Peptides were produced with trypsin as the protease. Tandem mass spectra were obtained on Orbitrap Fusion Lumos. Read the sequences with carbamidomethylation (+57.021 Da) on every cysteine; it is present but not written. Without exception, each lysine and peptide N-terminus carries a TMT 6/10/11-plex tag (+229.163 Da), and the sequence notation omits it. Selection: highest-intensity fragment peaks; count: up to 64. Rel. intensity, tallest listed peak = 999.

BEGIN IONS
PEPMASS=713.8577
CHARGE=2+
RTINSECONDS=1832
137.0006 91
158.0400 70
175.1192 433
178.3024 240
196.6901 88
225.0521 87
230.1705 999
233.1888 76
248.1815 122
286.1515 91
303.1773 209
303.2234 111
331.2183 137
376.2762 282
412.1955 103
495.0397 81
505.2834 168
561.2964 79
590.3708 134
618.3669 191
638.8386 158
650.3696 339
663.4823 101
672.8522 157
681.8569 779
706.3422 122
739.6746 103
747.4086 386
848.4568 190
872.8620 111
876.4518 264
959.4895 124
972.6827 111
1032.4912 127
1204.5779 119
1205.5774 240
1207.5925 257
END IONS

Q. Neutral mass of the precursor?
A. 1425.701 Da, the result of (m/z minus 1.00728) times 2.

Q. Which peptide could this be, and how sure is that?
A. TSSLEEM[Oxidation]TQR - confident

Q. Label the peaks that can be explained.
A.
175.1192 → y1
303.1773 → y2
331.2183 → b1
505.2834 → b3
618.3669 → b4
747.4086 → b5
876.4518 → b6
286.1515 → y2-NH3
1032.4912 → y9-CH4SO
959.4895 → b7-CH4SO
303.2234 → a1
590.3708 → a4
848.4568 → a6
681.8569 → precursor-CH4SO++
230.1705 → cleaved tag

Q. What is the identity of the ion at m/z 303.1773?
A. m/z 303.1773 represents y2, namely the last 2 residues (QR), charge 1+.

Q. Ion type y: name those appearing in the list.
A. y1 and y2.

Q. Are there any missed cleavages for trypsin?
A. No missed cleavages.